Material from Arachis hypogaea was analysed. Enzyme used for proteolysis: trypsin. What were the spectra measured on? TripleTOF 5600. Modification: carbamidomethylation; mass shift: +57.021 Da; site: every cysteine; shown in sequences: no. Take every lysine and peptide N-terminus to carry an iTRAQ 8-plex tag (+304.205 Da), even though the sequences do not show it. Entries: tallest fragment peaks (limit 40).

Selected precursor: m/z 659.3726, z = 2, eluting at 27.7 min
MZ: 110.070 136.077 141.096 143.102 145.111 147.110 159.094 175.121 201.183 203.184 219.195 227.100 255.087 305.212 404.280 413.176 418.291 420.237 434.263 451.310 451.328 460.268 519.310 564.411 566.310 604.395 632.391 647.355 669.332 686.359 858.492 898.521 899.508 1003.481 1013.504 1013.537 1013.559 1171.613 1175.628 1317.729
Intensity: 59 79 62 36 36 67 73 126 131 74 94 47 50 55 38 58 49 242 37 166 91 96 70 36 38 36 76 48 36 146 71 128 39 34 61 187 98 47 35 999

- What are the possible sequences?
  DVLPEWVR - 0.90

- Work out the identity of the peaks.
  420.237 (b1), 686.359 (y5), 898.521 (y7), 175.121 (y1), 460.268 (y3), 632.391 (b3), 159.094 (imm. W), 858.492 (b5), 519.310 (b2), 305.212 (cleaved tag), 669.332 (y5-17), 604.395 (a3)

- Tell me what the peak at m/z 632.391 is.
  That peak, m/z 632.391, is b3: the first 3 residues (DVL), charge 1+.

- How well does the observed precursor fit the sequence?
  The deviation from the calculated m/z of 659.3770 is -6.7 ppm.

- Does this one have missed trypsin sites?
  None were missed.

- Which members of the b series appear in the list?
  b1, b2, b3 and b5.